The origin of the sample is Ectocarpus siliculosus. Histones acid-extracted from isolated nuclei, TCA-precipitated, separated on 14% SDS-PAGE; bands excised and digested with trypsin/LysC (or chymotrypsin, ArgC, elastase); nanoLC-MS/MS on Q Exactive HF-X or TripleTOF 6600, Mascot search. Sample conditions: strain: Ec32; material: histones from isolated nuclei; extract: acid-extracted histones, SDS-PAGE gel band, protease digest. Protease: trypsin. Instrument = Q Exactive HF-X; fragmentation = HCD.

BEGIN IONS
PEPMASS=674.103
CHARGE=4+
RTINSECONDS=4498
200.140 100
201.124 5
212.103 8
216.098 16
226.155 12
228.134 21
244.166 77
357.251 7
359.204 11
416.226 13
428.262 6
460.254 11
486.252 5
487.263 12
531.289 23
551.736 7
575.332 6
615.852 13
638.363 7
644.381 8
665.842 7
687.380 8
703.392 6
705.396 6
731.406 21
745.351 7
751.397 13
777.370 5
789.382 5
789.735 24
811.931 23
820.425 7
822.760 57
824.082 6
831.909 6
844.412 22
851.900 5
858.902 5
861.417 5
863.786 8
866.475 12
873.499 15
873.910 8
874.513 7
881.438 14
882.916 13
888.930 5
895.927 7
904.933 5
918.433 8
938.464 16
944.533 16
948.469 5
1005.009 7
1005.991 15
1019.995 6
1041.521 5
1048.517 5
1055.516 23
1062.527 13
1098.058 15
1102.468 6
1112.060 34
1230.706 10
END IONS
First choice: NIVDASSLRDIREASVFDNYALPK [90%]
Mods: none
Explained intensity: 39%
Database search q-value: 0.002
Protein's organism: Ectocarpus siliculosus
Measured neutral mass: 2692.383 Da
Order not fixed by the main ion series: N1-I2, A5-D10, I11-F17, N19-A21, P23-K24
Assigned peaks: 200.140 (a2) | 244.166 (y2) | 822.760 (y22^3) | 789.735 (y21^3) | 811.931 (y14^2) | 228.134 (b2) | 751.397 (y20^3) | 226.155 (y2-H2O) | 820.425 (y7) | 357.251 (y3) | 705.396 (y6)